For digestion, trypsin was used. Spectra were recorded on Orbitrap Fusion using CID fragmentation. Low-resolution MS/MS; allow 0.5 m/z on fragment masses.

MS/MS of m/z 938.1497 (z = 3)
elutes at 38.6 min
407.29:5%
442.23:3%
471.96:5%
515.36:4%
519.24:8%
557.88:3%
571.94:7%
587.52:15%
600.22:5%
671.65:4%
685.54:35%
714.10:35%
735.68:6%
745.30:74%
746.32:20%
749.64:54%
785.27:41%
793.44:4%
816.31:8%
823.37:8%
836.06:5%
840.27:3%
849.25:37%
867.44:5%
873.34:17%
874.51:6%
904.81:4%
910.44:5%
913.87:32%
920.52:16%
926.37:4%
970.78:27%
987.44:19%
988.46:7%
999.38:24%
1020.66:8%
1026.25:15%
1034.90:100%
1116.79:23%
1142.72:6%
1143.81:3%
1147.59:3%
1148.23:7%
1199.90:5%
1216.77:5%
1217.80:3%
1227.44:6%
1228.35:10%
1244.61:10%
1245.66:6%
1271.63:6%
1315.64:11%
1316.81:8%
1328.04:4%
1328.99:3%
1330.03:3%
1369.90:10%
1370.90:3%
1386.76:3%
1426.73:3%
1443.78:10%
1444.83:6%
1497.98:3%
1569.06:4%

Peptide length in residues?
Residue count: 22.

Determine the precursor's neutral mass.
The calculation (m/z − 1.00728) × 3 returns 2811.427 Da.

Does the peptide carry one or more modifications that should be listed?
The answer is yes: a TMT 6/10/11-plex tag on the N-terminus, a TMT 6/10/11-plex tag on K1, acetylation on K8 and carbamidomethylation on C19.

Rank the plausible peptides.
[TMT6plex]-K[TMT6plex]PEESLGK[Acetyl]GAAQENGAPEC[Carbamidomethyl]SPR
Est. probability: 0.99

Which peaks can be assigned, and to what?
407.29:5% b3(2+)
442.23:3% ?
471.96:5% b4(2+)
515.36:4% b5(2+)
519.24:8% y4
557.88:3% ?
571.94:7% b6(2+)
587.52:15% b1
600.22:5% ?
671.65:4% ?
685.54:35% b8(2+)
714.10:35% b9(2+)
735.68:6% ?
745.30:74% y6
746.32:20% y6 13C
749.64:54% b10(2+)
785.27:41% b11(2+)
793.44:4% ?
816.31:8% y7
823.37:8% ?
836.06:5% y16(2+)
840.27:3% ?
849.25:37% b12(2+)
867.44:5% ?
873.34:17% y8
874.51:6% y8 13C
904.81:4% ?
910.44:5% ?
913.87:32% b13(2+)
920.52:16% ?
926.37:4% ?
970.78:27% b14(2+)
987.44:19% y9
988.46:7% y9 13C
999.38:24% b15(2+)
1020.66:8% ?
1026.25:15% ?
1034.90:100% b16(2+)
1116.79:23% y10
1142.72:6% b6
1143.81:3% b6 13C
1147.59:3% b18(2+)
1148.23:7% ?
1199.90:5% b7
1216.77:5% ?
1217.80:3% ?
1227.44:6% ?
1228.35:10% ?
1244.61:10% y11
1245.66:6% y11 13C
1271.63:6% ?
1315.64:11% y12
1316.81:8% y12 13C
1328.04:4% ?
1328.99:3% ?
1330.03:3% ?
1369.90:10% b8
1370.90:3% b8 13C
1386.76:3% y13
1426.73:3% ?
1443.78:10% y14
1444.83:6% y14 13C
1497.98:3% b10
1569.06:4% b11

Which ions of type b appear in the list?
b1, b3, b4, b5, b6, b7, b8, b9, b10, b11, b12, b13, b14, b15, b16 and b18.

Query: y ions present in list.
y4, y6, y7, y8, y9, y10, y11, y12, y13, y14 and y16.

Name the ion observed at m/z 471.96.
The m/z 471.96 peak is b4(2+), meaning the first 4 residues (KPEE), charge 2+.